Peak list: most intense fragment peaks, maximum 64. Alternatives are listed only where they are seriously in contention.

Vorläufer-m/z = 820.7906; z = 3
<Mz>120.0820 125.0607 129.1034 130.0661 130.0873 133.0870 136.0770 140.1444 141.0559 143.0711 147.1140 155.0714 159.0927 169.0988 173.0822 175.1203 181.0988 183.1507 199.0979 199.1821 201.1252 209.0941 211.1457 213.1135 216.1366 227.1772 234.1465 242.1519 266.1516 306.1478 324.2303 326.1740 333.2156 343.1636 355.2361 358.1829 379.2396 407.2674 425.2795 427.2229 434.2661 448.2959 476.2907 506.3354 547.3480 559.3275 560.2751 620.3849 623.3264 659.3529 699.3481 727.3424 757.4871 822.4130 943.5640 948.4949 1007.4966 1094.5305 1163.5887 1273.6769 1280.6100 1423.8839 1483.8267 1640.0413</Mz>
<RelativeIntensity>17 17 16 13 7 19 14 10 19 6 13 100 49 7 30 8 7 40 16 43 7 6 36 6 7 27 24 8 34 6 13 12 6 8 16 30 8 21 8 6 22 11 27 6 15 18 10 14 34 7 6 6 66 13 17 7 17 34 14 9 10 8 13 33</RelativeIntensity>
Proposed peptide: LLQPPAPIM(ox)PLDTNWPLLTVSK, probability 99%
PTMs: oxidation on M9 | Calculated monoisotopic mass: 2459.3498 Da | Error: +0.1 ppm | Explained intensity: 47% | Backbone bonds with an ion: 12 of 21 | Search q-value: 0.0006 | Protein match: Coatomer subunit alpha (COPA, P53621) | Residues: 794-815 | Species: Homo sapiens | Neutral mass: 2459.350 Da | Order taken from the database: P4-A6, P7-M9, P10-L11, D12-N14, P16-L17
Ions assigned: 147.1140 is y1; 234.1465 is y2; 333.2156 is y3; 434.2661 is y4; 547.3480 is y5; 757.4871 is y7; 943.5640 is y8; 1273.6769 is y11; 1483.8267 is y13; 227.1772 is b2; 355.2361 is b3; 620.3849 is b6; 129.1034 is y1-H2O; 130.0873 is y1-NH3; 216.1366 is y2-H2O; 199.1821 is a2; 266.1516 is internal PPA; 324.2303 is internal PLL; 326.1740 is internal PLD; 358.1829 is internal PIM(ox); 379.2396 is internal PAPI; 425.2795 is internal PLLT; 427.2229 is internal PLDT; 476.2907 is internal PPAPI; 623.3264 is internal PPAPIM(ox); 727.3424 is internal PLDTNW; 159.0927 is immonium W

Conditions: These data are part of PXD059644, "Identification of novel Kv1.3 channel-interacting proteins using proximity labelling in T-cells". This one is from Homo sapiens. Conditions of this sample: strain: Jurkat clone E6-1; material: cells; medium: RPMI-1640 with 10% FBS. The digesting enzyme was trypsin. Mass spectrometer: Q Exactive. Note that fragments of known charge are reported as if singly charged.